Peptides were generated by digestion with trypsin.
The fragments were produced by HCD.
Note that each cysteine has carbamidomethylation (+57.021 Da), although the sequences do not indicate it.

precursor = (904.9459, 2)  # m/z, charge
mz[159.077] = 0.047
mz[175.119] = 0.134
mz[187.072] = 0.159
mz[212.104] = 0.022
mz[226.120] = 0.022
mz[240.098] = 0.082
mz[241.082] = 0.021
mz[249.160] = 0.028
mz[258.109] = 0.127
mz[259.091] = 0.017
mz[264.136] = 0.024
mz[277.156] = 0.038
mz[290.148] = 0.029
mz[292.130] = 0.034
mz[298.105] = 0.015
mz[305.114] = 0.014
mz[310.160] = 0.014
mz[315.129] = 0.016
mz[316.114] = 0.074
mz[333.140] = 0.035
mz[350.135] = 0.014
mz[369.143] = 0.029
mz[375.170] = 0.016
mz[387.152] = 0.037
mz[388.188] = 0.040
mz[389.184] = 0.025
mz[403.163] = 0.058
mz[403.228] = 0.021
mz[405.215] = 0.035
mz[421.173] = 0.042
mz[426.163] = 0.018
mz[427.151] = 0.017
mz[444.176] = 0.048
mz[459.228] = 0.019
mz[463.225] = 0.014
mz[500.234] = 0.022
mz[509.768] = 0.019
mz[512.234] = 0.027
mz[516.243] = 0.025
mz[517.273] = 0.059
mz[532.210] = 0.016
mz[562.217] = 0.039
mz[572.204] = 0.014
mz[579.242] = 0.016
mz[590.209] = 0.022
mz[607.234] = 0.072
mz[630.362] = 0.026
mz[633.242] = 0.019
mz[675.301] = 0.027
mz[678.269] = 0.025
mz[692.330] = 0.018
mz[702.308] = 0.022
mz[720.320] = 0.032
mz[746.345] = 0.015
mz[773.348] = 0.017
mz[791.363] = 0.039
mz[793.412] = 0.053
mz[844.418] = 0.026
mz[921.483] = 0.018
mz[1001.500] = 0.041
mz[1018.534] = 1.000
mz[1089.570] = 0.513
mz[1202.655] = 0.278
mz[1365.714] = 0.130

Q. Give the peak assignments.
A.
175.119,y1 +R
290.148,y2 +D
403.228,y3 +I
517.273,y4 +N
630.362,y5 +L
793.412,y6 +Y
921.483,y7 +Q
1018.534,y8 +P
509.768,y8++
1089.570,y9 +A
1202.655,y10 +L
1365.714,y11 +Y
187.072,b2 +GE
316.114,b3 +E
444.176,b4 +Q
607.234,b5 +Y
720.320,b6 +L
791.363,b7 +A
1001.500,y8-NH3
298.105,b3-H2O
426.163,b4-H2O
427.151,b4-NH3
590.209,b5-NH3
702.308,b6-H2O
773.348,b7-H2O
159.077,a2
579.242,a5
692.330,a6
226.120,internal PQ
240.098,internal EQ-H2O
241.082,internal EE-H2O
249.160,internal YL-CO
258.109,internal EQ
259.091,internal EE
264.136,internal QY-CO
277.156,internal YL
292.130,internal QY
369.143,internal EEQ-H2O
387.152,internal EEQ
389.184,internal PQY
403.163,internal EQY-H2O
405.215,internal QYL
421.173,internal EQY

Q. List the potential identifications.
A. {"GEEQYLAPQYLNIDR": "99%"}

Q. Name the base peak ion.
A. The signal at m/z 1018.534 is annotated y8: the last 8 residues (PQYLNIDR), charge 1+.

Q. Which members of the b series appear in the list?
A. b2, b3, b4, b5, b6 and b7.

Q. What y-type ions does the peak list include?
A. y1, y2, y3, y4, y5, y6, y7, y8, y9, y10 and y11.